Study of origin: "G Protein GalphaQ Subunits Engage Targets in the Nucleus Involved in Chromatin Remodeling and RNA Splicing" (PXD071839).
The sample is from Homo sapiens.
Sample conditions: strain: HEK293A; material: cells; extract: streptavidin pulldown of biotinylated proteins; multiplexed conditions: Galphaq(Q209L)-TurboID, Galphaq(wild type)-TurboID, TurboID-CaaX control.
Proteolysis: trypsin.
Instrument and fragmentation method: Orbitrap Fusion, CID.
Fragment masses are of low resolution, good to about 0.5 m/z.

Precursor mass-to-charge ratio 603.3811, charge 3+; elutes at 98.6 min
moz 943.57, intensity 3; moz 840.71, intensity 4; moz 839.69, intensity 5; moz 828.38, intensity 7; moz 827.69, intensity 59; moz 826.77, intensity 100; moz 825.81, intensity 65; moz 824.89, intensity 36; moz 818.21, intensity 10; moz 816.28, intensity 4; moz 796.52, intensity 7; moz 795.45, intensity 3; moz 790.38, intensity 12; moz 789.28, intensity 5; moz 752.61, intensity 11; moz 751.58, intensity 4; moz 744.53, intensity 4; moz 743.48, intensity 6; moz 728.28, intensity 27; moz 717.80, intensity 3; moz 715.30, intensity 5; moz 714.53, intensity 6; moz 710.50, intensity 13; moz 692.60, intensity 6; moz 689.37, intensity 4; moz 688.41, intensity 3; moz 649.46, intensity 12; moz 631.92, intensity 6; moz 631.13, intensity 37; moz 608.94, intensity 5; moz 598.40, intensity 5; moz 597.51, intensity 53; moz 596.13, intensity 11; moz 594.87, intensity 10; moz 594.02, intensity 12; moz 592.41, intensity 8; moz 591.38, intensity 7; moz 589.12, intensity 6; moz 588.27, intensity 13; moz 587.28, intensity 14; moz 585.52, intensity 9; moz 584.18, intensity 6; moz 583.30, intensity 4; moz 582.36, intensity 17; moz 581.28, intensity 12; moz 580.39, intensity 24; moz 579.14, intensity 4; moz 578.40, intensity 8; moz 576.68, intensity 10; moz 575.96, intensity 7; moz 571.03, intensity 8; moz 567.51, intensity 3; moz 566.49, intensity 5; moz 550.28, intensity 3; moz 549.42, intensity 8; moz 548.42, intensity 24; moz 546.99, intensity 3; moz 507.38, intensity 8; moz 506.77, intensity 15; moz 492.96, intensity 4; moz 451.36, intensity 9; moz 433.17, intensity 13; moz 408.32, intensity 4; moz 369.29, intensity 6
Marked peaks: {"451.36": "y1 +K(tmtpro)", "548.42": "y2 +P", "649.46": "y3 +T", "796.52": "y4 +F", "943.57": "y5 +F", "506.77": "b3++ +(tmtpro)-K(tmtpro)QF", "580.39": "b4++ +F", "631.13": "b5++ +T", "433.17": "b2++ or y1-H2O", "597.51": "precursor-H2O+++", "549.42": "y2 iso1"}
Putative IDs:
- (tmtpro)-K(tmtpro)QFFTPK(tmtpro): 99%
Mods: a TMTpro tag on the N-terminus, a TMTpro tag on K1 and a TMTpro tag on K7
Bond coverage: 5 of 6
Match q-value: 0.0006
From protein: DNA polymerase alpha catalytic subunit (POLA1, P09884)
Taxon: Homo sapiens
Neutral mass: 1807.121 Da